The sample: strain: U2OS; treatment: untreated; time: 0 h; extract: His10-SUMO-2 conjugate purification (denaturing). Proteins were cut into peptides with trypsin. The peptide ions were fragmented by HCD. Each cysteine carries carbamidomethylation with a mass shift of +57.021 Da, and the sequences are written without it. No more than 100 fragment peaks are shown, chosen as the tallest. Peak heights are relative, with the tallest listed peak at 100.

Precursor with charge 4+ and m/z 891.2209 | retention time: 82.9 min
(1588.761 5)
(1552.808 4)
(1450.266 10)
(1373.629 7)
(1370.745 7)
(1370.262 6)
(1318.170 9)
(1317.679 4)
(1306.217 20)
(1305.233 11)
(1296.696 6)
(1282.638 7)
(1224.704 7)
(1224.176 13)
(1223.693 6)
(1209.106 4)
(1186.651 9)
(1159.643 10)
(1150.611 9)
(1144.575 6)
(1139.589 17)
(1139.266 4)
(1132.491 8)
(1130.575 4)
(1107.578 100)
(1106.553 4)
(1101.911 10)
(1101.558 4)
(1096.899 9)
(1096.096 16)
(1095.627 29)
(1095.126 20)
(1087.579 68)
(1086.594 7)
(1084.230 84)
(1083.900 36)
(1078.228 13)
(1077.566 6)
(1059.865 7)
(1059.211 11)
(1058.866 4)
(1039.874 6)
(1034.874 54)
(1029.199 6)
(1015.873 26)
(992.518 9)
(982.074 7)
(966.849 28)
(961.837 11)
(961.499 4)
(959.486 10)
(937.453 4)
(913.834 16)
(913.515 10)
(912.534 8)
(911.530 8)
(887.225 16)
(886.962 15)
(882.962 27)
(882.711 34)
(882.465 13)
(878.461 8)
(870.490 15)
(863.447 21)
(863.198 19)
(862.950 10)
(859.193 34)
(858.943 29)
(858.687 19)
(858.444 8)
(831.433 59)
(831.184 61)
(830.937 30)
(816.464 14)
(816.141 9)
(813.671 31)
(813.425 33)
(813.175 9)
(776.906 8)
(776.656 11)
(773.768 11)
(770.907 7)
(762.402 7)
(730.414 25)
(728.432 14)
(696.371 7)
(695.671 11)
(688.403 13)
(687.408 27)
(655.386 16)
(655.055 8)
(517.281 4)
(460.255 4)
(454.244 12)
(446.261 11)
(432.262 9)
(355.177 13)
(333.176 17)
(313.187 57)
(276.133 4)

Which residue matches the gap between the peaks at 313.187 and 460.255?
Delta = 147.068; match: phenylalanine (F) (residue mass 147.068).

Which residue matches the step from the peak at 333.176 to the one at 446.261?
For a gap of 113.085, the match is leucine or isoleucine (L/I), with residue mass 113.084.

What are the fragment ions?
  333.176 y3
  446.261 y4
  687.408 y6
  982.074 y17 2+
  655.055 y17 3+
  1095.126 y19 2+
  730.414 y19 3+
  1159.643 y20 2+
  1223.693 y21 2+
  816.141 y21 3+
  1305.233 y22 2+
  870.490 y22 3+
  913.515 y23 3+
  966.849 y24 3+
  1015.873 y25 3+
  1034.874 y26 3+
  1083.900 y27 3+
  813.175 y27 4+
  1107.578 y28 3+
  830.937 y28 4+
  862.950 y29 4+
  313.187 b3
  460.255 b4
  517.281 b5
  1373.629 b11
  1139.266 b29 3+
  1086.594 y19-NH3 2+
  1296.696 y22-NH3 2+
  432.262 a4
  886.962 precursor-NH3 4+
  276.133 int AFG
  655.386 y17 3+ isotope
  813.425 y27 4+ isotope
  813.671 y27 4+ 2nd isotope
  831.184 y28 4+ isotope
  831.433 y28 4+ 2nd isotope
  863.198 y29 4+ isotope
  863.447 y29 4+ 2nd isotope
  1084.230 y27 3+ isotope
  1095.627 y19 2+ isotope

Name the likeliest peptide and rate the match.
LQAFGFCEYKEPESTLRALRLLHDLQIGEK
Confidence in the match: very high, 99%